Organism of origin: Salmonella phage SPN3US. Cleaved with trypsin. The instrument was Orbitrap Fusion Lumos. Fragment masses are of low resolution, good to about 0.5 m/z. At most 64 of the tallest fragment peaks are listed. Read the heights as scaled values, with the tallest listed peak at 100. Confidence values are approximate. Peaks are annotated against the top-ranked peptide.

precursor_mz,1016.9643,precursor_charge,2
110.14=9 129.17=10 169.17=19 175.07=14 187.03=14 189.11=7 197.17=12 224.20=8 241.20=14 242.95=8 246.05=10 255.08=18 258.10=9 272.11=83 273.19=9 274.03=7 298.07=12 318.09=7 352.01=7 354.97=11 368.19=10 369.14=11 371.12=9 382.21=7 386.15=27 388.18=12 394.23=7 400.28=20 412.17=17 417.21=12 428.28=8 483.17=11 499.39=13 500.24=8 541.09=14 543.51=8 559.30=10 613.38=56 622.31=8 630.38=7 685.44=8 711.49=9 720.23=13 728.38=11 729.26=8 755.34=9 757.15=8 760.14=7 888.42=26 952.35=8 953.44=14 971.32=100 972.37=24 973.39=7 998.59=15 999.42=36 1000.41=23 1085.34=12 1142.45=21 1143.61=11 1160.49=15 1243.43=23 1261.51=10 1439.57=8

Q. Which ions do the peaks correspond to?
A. {"175.07": "y1", "189.11": "b2", "246.05": "b3", "255.08": "y2-NH3", "272.11": "y2", "382.21": "y3-H2O", "400.28": "y3", "499.39": "y4", "559.30": "b6-NH3", "613.38": "y5", "622.31": "y11-H2O^2+", "728.38": "y6", "755.34": "b8-NH3", "888.42": "y7", "1160.49": "y10", "1261.51": "y11", "1439.57": "y13-H2O"}

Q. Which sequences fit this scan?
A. GMGESNPVTGNTC(cam)DNVKPR
ID confidence: 99%

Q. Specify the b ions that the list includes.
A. b2 and b3.

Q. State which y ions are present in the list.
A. y1, y2, y3, y4, y5, y6, y7, y10 and y11.

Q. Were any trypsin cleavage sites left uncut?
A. No site was missed.